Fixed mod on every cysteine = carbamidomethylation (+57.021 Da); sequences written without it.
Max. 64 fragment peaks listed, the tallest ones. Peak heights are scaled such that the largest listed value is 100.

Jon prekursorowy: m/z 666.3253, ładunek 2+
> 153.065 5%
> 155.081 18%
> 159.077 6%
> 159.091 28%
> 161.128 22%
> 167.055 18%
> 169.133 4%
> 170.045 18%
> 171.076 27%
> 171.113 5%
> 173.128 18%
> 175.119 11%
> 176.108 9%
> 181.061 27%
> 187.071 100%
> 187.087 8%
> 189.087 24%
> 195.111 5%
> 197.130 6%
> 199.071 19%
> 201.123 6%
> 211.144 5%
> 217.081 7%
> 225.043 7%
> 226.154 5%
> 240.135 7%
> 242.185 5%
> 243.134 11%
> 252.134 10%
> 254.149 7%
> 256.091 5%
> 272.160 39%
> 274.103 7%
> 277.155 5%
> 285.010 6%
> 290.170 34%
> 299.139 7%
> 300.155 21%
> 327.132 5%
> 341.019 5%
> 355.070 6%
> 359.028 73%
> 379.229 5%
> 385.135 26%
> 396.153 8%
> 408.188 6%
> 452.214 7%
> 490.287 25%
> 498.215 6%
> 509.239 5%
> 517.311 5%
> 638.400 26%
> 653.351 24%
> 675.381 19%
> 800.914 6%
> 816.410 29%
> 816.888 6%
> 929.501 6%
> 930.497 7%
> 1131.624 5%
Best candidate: ESGELYYSIEK(+14.02)
Confidence: 60%
Close rivals: ESGELYYSIE(+14.02)K (30%)
Observed mass: 1330.636 Da
Matched peaks, assuming the first:
> 153.065 5% (none)
> 155.081 18% (none)
> 159.077 6% (none)
> 159.091 28% (none)
> 161.128 22% (y1)
> 167.055 18% (none)
> 169.133 4% (none)
> 170.045 18% (none)
> 171.076 27% (none)
> 171.113 5% (none)
> 173.128 18% (none)
> 175.119 11% (none)
> 176.108 9% (none)
> 181.061 27% (none)
> 187.071 100% (none)
> 187.087 8% (none)
> 189.087 24% (a2)
> 195.111 5% (none)
> 197.130 6% (none)
> 199.071 19% (b2-18)
> 201.123 6% (none)
> 211.144 5% (none)
> 217.081 7% (b2)
> 225.043 7% (none)
> 226.154 5% (none)
> 240.135 7% (none)
> 242.185 5% (none)
> 243.134 11% (none)
> 252.134 10% (none)
> 254.149 7% (none)
> 256.091 5% (b3-18)
> 272.160 39% (y2-18)
> 274.103 7% (b3)
> 277.155 5% (none)
> 285.010 6% (none)
> 290.170 34% (y2)
> 299.139 7% (none)
> 300.155 21% (internal-GEL)
> 327.132 5% (none)
> 341.019 5% (none)
> 355.070 6% (none)
> 359.028 73% (none)
> 379.229 5% (none)
> 385.135 26% (b4-18)
> 396.153 8% (none)
> 408.188 6% (none)
> 452.214 7% (none)
> 490.287 25% (y4)
> 498.215 6% (b5-18)
> 509.239 5% (none)
> 517.311 5% (none)
> 638.400 26% (none)
> 653.351 24% (y5)
> 675.381 19% (none)
> 800.914 6% (none)
> 816.410 29% (y6)
> 816.888 6% (none)
> 929.501 6% (y7)
> 930.497 7% (none)
> 1131.624 5% (none)

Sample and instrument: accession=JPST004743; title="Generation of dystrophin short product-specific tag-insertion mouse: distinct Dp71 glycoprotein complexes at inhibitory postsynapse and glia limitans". The analysed material came from Mus musculus. The protein sample was treated with trypsin for digestion. The peptide ions were fragmented by HCD; the mass spectrometer was Q Exactive.